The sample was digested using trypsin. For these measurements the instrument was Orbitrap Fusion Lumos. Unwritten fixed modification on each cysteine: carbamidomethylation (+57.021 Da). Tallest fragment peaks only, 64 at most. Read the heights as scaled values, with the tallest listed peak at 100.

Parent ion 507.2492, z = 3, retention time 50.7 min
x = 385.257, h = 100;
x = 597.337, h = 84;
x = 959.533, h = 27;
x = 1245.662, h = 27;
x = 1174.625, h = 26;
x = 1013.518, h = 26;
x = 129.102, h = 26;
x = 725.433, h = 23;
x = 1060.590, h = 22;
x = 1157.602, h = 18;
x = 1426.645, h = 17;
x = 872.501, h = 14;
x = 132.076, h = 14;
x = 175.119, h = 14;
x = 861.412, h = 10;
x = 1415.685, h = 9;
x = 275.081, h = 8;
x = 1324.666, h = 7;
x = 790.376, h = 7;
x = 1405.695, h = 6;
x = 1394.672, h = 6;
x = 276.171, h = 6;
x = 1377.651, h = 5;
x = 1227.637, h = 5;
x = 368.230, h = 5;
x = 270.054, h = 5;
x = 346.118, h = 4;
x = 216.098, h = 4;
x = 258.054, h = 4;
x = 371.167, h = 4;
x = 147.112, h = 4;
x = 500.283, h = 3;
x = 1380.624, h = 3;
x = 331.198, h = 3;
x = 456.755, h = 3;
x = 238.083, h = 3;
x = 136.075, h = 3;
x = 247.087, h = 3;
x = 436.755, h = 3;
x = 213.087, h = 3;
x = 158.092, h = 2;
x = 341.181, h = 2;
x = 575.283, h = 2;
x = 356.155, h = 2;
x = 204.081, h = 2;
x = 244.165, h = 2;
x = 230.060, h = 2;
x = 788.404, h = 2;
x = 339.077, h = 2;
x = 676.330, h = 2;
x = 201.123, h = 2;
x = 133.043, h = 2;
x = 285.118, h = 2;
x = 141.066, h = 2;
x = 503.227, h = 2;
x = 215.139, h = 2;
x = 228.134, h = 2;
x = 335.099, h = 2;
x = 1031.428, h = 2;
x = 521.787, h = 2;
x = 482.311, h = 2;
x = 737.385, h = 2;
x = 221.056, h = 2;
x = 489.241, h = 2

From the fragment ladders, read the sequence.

The precursor's neutral mass is 1518.726 Da, given m/z 507.2492 and charge 3+.

y series (read from the C-terminus; start 19.018, water plus a proton):
y1 175.119: +156.101 = R
y3 385.257: +210.138 = tentatively L/I + P, order unknown
y4 500.283: +115.026 = D
y5 597.337: +97.054 = P
y6 725.433: +128.096 = K
y7 872.501: +147.068 = F
y8 959.533: +87.032 = S
y9 1060.590: +101.057 = T
y10 1174.625: +114.035 = N
y11 1245.662: +71.037 = A
y12 1405.695: +160.033 = C(+57.02)
How far from the last y ion to MH+? 114.04 = N

b ladder from the N-terminus, baseline proton = 1.007:
b2 275.081: +274.074 = tentatively C(+57.02) + N, order unknown
b3 346.118: +71.037 = A

These singly charged ions give only part of the sequence: NCANTSFKPD[210.138 Da]R.

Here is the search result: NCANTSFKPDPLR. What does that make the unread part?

210.138 = PL (calculated 210.137)
Peptide mass: 1518.725 Da (calculated).

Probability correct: 0.99
Assignments:
immonium C(cam): 133.043
y(1)-NH3: 158.092
y(1): 175.119
internal PD: 213.087
internal NT: 216.098
a(2): 247.087
b(2)-NH3: 258.054
b(2): 275.081
internal FK: 276.171
internal KPD: 341.181
b(3): 346.118
y(3)-NH3: 368.230
y(3): 385.257
y(7)++: 436.755
y(4): 500.283
y(9)-H2O++: 521.787
y(5): 597.337
y(6): 725.433
y(7): 872.501
y(8): 959.533
y(9): 1060.590
y(10)-NH3: 1157.602
y(10): 1174.625
y(11): 1245.662
y(12): 1405.695